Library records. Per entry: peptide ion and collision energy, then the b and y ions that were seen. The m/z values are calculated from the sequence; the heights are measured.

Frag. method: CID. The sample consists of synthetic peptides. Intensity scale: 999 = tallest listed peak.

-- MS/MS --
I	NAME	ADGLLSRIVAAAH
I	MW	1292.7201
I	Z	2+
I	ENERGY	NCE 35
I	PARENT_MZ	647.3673
227.114 (rel. 110) <y2+>
244.093 (rel. 30) <b3+>
298.151 (rel. 80) <y3+>
357.177 (rel. 40) <b4+>
369.188 (rel. 180) <y4+>
412.741 (rel. 20) <y8++>
413.743 (rel. 20) <b8++>
463.277 (rel. 50) <b9++>
468.257 (rel. 70) <y5+>
469.283 (rel. 60) <y9++>
470.261 (rel. 70) <b5+>
498.795 (rel. 110) <b10++>
525.825 (rel. 60) <y10++>
534.314 (rel. 100) <b11++>
554.335 (rel. 799) <y11++>
557.293 (rel. 50) <b6+>
569.833 (rel. 130) <b12++>
581.341 (rel. 110) <y6+>
611.849 (rel. 110) <y12++>
713.394 (rel. 80) <b7+>
737.442 (rel. 50) <y7+>
824.474 (rel. 170) <y8+>
826.478 (rel. 80) <b8+>
925.547 (rel. 280) <b9+>
937.558 (rel. 80) <y9+>
996.584 (rel. 210) <b10+>
1050.642 (rel. 10) <y10+>
1067.621 (rel. 380) <b11+>
1138.658 (rel. 999) <b12+>

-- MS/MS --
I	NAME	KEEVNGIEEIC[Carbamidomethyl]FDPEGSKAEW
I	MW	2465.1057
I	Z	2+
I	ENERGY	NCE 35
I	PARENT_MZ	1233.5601
486.256 (rel. 20) <b4+>
533.272 (rel. 20) <y4+>
583.262 (rel. 20) <y10++>
600.299 (rel. 10) <b5+>
620.304 (rel. 20) <y5+>
657.320 (rel. 20) <b6+>
663.277 (rel. 10) <y11++>
677.325 (rel. 90) <y6+>
770.404 (rel. 50) <b7+>
899.447 (rel. 70) <b8+>
903.421 (rel. 999) <y8+>
905.404 (rel. 20) <y15++>
923.912 (rel. 20) <b16++>
933.914 (rel. 10) <y16++>
1018.448 (rel. 80) <y9+>
1028.490 (rel. 120) <b9+>
1031.475 (rel. 20) <b18++>
1066.994 (rel. 50) <b19++>
1104.991 (rel. 20) <y19++>
1131.515 (rel. 270) <b20++>
1141.573 (rel. 260) <b10+>
1165.516 (rel. 50) <y10+>
1169.513 (rel. 100) <y20++>
1301.604 (rel. 50) <b11+>
1325.547 (rel. 210) <y11+>
1438.631 (rel. 90) <y12+>
1448.673 (rel. 90) <b12+>
1563.700 (rel. 929) <b13+>
1567.673 (rel. 70) <y13+>
1696.716 (rel. 100) <y14+>
1789.795 (rel. 70) <b15+>
1846.816 (rel. 10) <b16+>
1866.821 (rel. 50) <y16+>
1933.848 (rel. 10) <b17+>
1980.864 (rel. 40) <y17+>

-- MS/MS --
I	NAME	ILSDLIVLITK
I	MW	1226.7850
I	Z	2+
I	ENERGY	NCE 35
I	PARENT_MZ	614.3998
227.175 (rel. 226) <b2+>
248.160 (rel. 64) <y2+>
314.207 (rel. 32) <b3+>
343.744 (rel. 32) <y6++>
361.245 (rel. 64) <y3+>
429.234 (rel. 193) <b4+>
457.800 (rel. 129) <y8++>
474.329 (rel. 161) <y4+>
501.316 (rel. 193) <y9++>
542.318 (rel. 226) <b5+>
557.858 (rel. 258) <y10++>
573.397 (rel. 419) <y5+>
655.403 (rel. 193) <b6+>
686.481 (rel. 354) <y6+>
754.471 (rel. 97) <b7+>
799.565 (rel. 290) <y7+>
867.555 (rel. 64) <b8+>
914.592 (rel. 129) <y8+>
980.639 (rel. 97) <b9+>
1001.624 (rel. 999) <y9+>
1081.687 (rel. 64) <b10+>
1114.708 (rel. 64) <y10+>